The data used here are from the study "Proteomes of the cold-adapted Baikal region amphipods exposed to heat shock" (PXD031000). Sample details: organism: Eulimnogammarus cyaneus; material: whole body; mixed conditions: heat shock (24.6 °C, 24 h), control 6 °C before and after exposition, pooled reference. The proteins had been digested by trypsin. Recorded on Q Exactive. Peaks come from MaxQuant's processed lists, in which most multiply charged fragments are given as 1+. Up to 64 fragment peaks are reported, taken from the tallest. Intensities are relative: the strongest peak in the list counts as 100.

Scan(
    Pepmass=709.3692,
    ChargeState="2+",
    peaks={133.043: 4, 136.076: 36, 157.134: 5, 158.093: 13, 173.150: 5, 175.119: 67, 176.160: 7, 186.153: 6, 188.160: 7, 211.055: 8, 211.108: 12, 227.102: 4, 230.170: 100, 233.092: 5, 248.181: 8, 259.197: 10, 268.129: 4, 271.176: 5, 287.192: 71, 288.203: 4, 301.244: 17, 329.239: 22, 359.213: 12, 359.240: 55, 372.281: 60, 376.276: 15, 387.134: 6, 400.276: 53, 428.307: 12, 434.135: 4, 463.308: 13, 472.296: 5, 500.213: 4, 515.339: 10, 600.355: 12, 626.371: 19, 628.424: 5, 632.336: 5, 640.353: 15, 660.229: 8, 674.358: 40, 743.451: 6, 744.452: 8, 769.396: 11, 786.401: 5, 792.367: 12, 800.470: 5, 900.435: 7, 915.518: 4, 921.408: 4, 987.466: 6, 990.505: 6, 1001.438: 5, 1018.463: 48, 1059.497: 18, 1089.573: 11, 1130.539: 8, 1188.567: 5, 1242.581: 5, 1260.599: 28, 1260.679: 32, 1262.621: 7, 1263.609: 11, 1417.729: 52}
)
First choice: [+229.1629]-GIPEC[+57.0215]GTDALR (high)
PTMs: a TMT 6/10/11-plex tag on the N-terminus and carbamidomethylation on C5
Chemical formula: C56[13C]4H101N16[15N]O20S
Calculated monoisotopic mass: 1416.7234 Da
Error: +0.3 ppm
Intensity explained: 60%
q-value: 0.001
Residues whose order the peaks leave open: G6-D8
Marked peaks: 230.170 -> cleaved tag | 287.192 -> b1 | 175.119 -> y1 | 372.281 -> a2 | 359.240 -> y3 | 400.276 -> b2 | 1417.729 -> parent | 1018.463 -> y9 | 626.371 -> b4 | 1059.497 -> b8 | 158.093 -> y1-NH3 | 792.367 -> y7 | 259.197 -> a1 | 1130.539 -> b9 | 660.229 -> internal PEC[+57.0215]GTD | 387.134 -> internal PEC[+57.0215] | 786.401 -> b5 | 632.336 -> y6 | 271.176 -> y2-NH3 | 1001.438 -> y9-NH3 | 288.203 -> y2 | 227.102 -> internal PE | 921.408 -> y8 | 434.135 -> internal C[+57.0215]GTD | 133.043 -> immonium C(cam)